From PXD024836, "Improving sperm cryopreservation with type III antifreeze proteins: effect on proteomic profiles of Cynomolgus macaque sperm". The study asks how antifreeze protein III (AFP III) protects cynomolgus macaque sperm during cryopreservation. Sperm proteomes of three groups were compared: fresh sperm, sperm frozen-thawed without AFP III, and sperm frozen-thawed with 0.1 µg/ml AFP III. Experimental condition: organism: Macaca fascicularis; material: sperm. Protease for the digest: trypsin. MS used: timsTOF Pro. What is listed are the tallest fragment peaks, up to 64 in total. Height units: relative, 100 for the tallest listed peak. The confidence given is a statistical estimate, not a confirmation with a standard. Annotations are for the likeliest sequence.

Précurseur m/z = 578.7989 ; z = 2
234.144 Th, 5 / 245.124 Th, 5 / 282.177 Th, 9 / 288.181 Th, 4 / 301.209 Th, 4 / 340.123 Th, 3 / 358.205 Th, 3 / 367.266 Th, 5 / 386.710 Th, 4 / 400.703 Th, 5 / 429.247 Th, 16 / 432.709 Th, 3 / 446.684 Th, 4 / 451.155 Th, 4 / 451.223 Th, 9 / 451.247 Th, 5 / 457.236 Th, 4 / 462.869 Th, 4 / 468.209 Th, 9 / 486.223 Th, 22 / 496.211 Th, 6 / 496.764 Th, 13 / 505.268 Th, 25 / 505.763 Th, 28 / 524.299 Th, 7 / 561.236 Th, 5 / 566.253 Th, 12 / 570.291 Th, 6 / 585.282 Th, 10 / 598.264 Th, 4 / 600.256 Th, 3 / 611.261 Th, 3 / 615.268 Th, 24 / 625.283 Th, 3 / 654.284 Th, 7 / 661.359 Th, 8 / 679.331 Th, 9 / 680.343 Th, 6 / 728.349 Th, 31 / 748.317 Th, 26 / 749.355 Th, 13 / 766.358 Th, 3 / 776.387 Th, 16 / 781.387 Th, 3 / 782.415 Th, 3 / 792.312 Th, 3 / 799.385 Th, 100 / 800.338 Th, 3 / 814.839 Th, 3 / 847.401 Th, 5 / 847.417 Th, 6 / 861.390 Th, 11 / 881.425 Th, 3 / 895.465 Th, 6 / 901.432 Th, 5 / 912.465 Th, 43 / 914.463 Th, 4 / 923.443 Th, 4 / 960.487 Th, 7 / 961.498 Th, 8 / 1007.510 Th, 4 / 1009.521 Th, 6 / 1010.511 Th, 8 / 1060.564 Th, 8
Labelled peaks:
y(2): 234.144
y(4): 486.223
y(5): 615.268
y(6): 728.349
y(7): 799.385
y(8): 912.465
y(9): 1009.521
y(9)++: 505.268
b(2): 245.124
b(3): 358.205
b(4): 429.247
b(8): 923.443
b(9): 1010.511
y(4)-H2O: 468.209
y(7)-H2O: 781.387
y(8)-NH3: 895.465
y(9)-NH3++: 496.764
p-NH3++: 570.291
internal-PIA: 282.177
internal-HDS: 340.123
internal-ALEH: 451.223
internal-PIALE: 524.299
internal-PIALEH: 661.359
Leading candidate: FPIALEHDSK, confident, 99%
Elemental formula: C53H81N13O16; Precursor neutral mass: 1155.583 Da; Stretches of unproven order: H7-D8